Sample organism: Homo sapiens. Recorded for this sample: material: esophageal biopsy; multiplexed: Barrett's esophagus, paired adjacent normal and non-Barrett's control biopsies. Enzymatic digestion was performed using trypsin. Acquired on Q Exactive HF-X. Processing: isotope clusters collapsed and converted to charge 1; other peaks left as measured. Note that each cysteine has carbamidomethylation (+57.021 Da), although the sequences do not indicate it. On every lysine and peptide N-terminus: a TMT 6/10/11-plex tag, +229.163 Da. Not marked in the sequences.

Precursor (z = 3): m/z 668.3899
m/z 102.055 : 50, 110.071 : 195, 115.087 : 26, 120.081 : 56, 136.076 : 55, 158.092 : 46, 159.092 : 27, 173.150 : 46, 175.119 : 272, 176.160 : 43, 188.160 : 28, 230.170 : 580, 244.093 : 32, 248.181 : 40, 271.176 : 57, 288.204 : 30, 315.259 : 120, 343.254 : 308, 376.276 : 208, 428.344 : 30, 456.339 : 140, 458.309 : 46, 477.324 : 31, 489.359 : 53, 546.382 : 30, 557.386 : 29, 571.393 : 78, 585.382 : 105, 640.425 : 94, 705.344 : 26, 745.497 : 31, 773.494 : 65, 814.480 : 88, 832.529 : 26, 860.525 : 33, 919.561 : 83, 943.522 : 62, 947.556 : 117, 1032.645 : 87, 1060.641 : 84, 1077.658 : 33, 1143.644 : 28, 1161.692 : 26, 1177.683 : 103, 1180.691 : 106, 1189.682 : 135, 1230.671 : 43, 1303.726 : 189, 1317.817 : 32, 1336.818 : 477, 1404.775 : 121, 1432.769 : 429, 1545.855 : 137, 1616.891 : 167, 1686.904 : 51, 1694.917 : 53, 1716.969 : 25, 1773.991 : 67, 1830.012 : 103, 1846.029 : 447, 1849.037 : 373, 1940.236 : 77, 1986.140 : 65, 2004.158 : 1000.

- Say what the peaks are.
  175.119 = y_1 +R, 288.204 = y_2 +L, 458.309 = y_4 +AV, 571.393 = y_5 +I, 814.480 = y_7 +NE, 943.522 = y_8 +E, 1143.644 = y_10 +SI, 1230.671 = y_11 +S, 1716.969 = y_13 +KE, 773.494 = b_3 +GKE, 860.525 = b_4 +S, 947.556 = b_5 +S, 1060.641 = b_6 +I, 1189.682 = b_7 +E, 1303.726 = b_8 +N, 1432.769 = b_9 +E, 1545.855 = b_10 +I, 1616.891 = b_11 +A, 158.092 = y_1-NH3, 271.176 = y_2-NH3, 745.497 = a_3, 832.529 = a_4, 919.561 = a_5, 1032.645 = a_6, 1161.692 = a_7, 1404.775 = a_9, 102.055 = imm(E), 230.170 = cleaved tag

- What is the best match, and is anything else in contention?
  GKESSIENEIAVLR (prob. 99%)

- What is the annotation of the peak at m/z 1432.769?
  m/z 1432.769 is due to b_9, that is, the first 9 residues (GKESSIENE), charge 1+.

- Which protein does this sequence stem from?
  Calcium/calmodulin-dependent protein kinase type 1D (CAMK1D, Q8IU85), residues 61 to 74.

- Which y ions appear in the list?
  y1, y2, y4, y5, y7, y8, y10, y11 and y13.